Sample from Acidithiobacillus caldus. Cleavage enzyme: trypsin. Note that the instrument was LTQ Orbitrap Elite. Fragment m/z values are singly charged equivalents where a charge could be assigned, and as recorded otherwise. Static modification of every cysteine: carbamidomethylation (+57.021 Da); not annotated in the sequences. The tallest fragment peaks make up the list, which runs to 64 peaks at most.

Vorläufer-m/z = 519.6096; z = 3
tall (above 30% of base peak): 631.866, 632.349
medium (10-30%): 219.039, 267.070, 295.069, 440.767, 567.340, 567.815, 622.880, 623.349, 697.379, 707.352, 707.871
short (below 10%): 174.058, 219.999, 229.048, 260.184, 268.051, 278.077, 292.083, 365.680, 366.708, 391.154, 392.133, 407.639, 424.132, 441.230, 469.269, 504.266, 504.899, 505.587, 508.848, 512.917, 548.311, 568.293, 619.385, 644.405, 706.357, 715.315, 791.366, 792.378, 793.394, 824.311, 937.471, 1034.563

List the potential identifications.
YMEVPGHVAEAIIK - very high, 99%

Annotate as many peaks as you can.
440.767 = y8++, 469.269 = y9++, 567.340 = y11++, 623.349 = y12-NH3++, 631.866 = y12++, 644.405 = y6, 697.379 = y13++, 1034.563 = y10